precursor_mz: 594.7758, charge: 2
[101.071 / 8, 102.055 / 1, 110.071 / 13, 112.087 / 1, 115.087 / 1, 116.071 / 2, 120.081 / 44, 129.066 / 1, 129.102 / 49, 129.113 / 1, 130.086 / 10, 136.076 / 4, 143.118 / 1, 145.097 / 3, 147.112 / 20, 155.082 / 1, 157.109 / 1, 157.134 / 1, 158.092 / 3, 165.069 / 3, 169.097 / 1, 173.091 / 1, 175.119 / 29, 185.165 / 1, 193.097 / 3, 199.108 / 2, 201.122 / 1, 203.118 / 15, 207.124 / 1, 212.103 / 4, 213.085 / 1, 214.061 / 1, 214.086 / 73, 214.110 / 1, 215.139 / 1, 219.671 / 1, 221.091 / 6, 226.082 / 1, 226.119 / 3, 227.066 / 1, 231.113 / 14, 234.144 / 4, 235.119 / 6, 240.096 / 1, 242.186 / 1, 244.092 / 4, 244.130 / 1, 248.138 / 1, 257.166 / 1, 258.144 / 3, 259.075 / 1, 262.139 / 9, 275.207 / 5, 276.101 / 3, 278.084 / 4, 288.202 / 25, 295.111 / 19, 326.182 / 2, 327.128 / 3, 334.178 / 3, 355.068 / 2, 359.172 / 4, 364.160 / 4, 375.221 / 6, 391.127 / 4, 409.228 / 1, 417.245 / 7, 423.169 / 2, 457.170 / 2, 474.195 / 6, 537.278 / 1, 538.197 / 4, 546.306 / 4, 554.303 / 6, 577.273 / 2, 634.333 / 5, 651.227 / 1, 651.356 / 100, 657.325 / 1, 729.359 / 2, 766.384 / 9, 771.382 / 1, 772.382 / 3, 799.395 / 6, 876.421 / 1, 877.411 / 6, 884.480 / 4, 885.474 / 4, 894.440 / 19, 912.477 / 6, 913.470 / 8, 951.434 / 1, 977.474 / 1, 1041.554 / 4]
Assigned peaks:
175.119: y1
288.202: y2
417.245: y3
554.303: y4
651.356: y5
326.182: y5++
766.384: y6
894.440: y7
295.111: b2
423.169: b3
538.197: b4
157.109: y1-H2O
158.092: y1-NH3
537.278: y4-NH3
634.333: y5-NH3
877.411: y7-NH3
977.474: y8-CH4SO
231.113: b2-CH4SO
359.172: b3-CH4SO
474.195: b4-CH4SO
207.124: internal-PH-CO
213.085: internal-DP
235.119: internal-PH
244.092: internal-QD
276.101: internal-M[+15.9949]Q
364.160: internal-PHE
391.127: internal-M[+15.9949]QD
101.071: imm Q
102.055: imm E
110.071: imm H
112.087: imm R-NH3
120.081: imm F
129.113: imm R
Rank 1: FM[+15.9949]QDPHEIR (confidence 99%)
Modified residues: oxidation on M2
Molecular formula: C51H77N15O16S
Mass error: -1.9 ppm
Bonds covered: 7 of 8
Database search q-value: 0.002
Precursor neutral mass: 1187.537 Da

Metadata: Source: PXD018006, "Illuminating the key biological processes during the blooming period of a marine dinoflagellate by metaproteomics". Sample organism: Prorocentrum donghaiense. Conditions of this sample: material: cells (field phytoplankton); setting: coastal sea, dinoflagellate bloom area; extract: tryptic peptides, high-pH reversed-phase fraction. Protein cleavage by trypsin. Tandem mass spectra were obtained on Q Exactive HF by means of HCD fragmentation.